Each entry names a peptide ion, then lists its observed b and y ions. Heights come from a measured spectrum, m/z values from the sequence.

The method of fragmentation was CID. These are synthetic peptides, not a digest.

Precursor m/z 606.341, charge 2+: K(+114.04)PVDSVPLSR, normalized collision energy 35
ion 1037.563: 0.04 b9
ion 969.536: 0.57 y9
ion 950.531: 0.04 b8
ion 872.484: 0.61 y8
ion 837.446: 0.02 b7
ion 773.415: 0.70 y7
ion 740.394: 0.52 b6
ion 658.388: 0.49 y6
ion 641.325: 0.07 b5
ion 571.356: 0.14 y5
ion 554.293: 0.30 b4
ion 519.285: 0.01 b9 2+
ion 485.272: 0.12 y9 2+
ion 475.769: 0.01 b8 2+
ion 472.288: 1.00 y4
ion 439.266: 0.45 b3
ion 436.745: 0.01 y8 2+
ion 375.235: 0.03 y3
ion 340.198: 0.29 b2
ion 262.151: 0.04 y2
ion 175.119: 0.01 y1

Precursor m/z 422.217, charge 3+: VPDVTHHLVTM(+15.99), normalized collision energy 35
ion 899.473: 0.03 b8
ion 583.287: 1.00 y10 2+
ion 550.298: 0.80 b10 2+
ion 534.761: 0.20 y9 2+
ion 499.775: 0.64 b9 2+
ion 479.253: 0.01 y4
ion 477.247: 0.03 y8 2+
ion 450.240: 0.30 b8 2+
ion 393.698: 0.07 b7 2+
ion 377.189: 0.02 y6 2+
ion 366.169: 0.03 y3
ion 325.169: 0.02 b6 2+
ion 312.155: 0.02 b3
ion 308.660: 0.01 y5 2+
ion 267.101: 0.38 y2
ion 197.128: 0.04 b2
ion 166.053: 0.20 y1

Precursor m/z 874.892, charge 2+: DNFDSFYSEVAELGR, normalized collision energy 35
ion 1574.665: 0.05 b14
ion 1519.706: 0.05 y13
ion 1517.643: 0.35 b13
ion 1404.559: 0.22 b12
ion 1372.638: 0.22 y12
ion 1275.516: 0.29 b11
ion 1257.611: 0.37 y11
ion 1204.479: 0.32 b10
ion 1170.579: 0.38 y10
ion 1105.411: 0.15 b9
ion 1023.511: 1.00 y9
ion 976.368: 0.14 b8
ion 889.336: 0.12 b7
ion 860.447: 0.92 y8
ion 817.378: 0.02 y14 2+
ion 773.415: 0.31 y7
ion 760.357: 0.23 y13 2+
ion 726.273: 0.20 b6
ion 686.823: 0.03 y12 2+
ion 644.373: 0.42 y6
ion 629.309: 0.02 y11 2+
ion 579.205: 0.12 b5
ion 545.304: 0.70 y5
ion 492.173: 0.10 b4
ion 474.267: 0.51 y4
ion 430.727: 0.01 y8 2+
ion 377.146: 0.08 b3
ion 345.224: 0.31 y3

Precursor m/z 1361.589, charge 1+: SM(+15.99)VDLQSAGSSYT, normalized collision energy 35
ion 1242.531: 1.00 b12
ion 1127.521: 0.07 y11
ion 1079.467: 0.37 b11
ion 1028.453: 0.03 y10
ion 992.435: 0.35 b10
ion 913.426: 0.10 y9
ion 905.403: 0.24 b9
ion 848.382: 0.42 b8
ion 800.342: 0.21 y8
ion 777.345: 0.19 b7
ion 690.313: 0.22 b6
ion 672.284: 0.22 y7
ion 585.251: 0.05 y6
ion 562.254: 0.06 b5
ion 514.214: 0.02 y5
ion 449.170: 0.03 b4

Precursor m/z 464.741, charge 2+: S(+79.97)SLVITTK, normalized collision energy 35
ion 782.370: 0.08 b7
ion 761.477: 0.01 y7
ion 681.322: 0.05 b6
ion 674.445: 0.23 y6
ion 580.274: 0.20 b5
ion 561.361: 0.59 y5
ion 381.242: 0.12 y7 2+
ion 368.122: 0.15 b3
ion 349.208: 1.00 y3
ion 337.726: 0.10 y6 2+
ion 281.184: 0.03 y5 2+
ion 255.038: 0.11 b2
ion 248.160: 0.43 y2
ion 147.113: 0.17 y1

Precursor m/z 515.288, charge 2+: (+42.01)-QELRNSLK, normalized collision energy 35
ion 883.463: 1.00 b7
ion 859.500: 0.41 y7
ion 770.379: 0.36 b6
ion 730.457: 0.18 y6
ion 683.347: 0.11 b5
ion 617.373: 0.18 y5
ion 569.304: 0.23 b4
ion 461.272: 0.17 y4
ion 442.235: 0.06 b7 2+
ion 430.253: 0.53 y7 2+
ion 413.203: 0.09 b3
ion 385.693: 0.18 b6 2+
ion 365.732: 0.63 y6 2+
ion 347.229: 0.26 y3
ion 342.177: 0.02 b5 2+
ion 309.190: 0.01 y5 2+
ion 300.119: 0.08 b2
ion 285.156: 0.04 b4 2+
ion 260.197: 0.14 y2
ion 147.113: 0.05 y1

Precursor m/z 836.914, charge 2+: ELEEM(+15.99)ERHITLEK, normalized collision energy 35
ion 1526.716: 0.03 b12
ion 1397.673: 0.09 b11
ion 1284.589: 0.12 b10
ion 1183.541: 0.28 b9
ion 1070.457: 0.12 b8
ion 1025.574: 0.06 y8
ion 933.398: 0.09 b7
ion 896.531: 0.22 y7
ion 777.297: 0.09 b6
ion 772.393: 0.50 y12 2+
ion 763.861: 1.00 b12 2+
ion 740.430: 0.31 y6
ion 715.851: 0.12 y11 2+
ion 699.340: 0.25 b11 2+
ion 651.330: 0.12 y10 2+
ion 642.798: 0.19 b10 2+
ion 603.371: 0.12 y5
ion 592.274: 0.09 b9 2+
ion 586.808: 0.06 y9 2+
ion 535.732: 0.06 b8 2+
ion 490.287: 0.31 y4
ion 389.239: 0.09 y3
ion 276.155: 0.06 y2